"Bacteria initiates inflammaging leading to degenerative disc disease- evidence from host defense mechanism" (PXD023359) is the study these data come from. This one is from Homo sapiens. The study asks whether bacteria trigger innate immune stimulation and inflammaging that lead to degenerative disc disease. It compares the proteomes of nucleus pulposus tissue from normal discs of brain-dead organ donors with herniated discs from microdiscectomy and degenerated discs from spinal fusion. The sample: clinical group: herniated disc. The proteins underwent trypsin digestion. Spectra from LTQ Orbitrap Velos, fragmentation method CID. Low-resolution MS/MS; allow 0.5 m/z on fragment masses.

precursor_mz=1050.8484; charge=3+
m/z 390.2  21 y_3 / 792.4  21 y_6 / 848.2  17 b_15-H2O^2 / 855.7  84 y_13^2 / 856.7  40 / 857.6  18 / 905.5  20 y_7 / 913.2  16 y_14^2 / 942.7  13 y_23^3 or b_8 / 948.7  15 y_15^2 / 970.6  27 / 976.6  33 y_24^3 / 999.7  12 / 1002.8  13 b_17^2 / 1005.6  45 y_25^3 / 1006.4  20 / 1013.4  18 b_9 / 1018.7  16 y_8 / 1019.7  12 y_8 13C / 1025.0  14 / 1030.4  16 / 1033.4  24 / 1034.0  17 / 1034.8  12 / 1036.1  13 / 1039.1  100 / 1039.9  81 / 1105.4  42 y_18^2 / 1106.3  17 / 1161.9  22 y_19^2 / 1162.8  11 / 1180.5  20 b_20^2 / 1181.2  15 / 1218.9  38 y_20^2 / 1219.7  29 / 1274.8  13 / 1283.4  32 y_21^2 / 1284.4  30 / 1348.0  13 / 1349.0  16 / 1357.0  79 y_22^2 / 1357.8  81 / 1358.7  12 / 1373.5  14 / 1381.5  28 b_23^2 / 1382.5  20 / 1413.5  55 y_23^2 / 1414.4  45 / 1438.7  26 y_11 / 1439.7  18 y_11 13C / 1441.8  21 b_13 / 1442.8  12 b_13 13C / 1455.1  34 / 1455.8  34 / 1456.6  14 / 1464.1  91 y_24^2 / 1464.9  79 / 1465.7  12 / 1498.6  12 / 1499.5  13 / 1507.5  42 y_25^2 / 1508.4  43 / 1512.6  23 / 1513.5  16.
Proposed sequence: HSTIFENLANKADRDQYELLC(+71.04)LDNTR [more likely than not]
Neutral mass: 3149.523 Da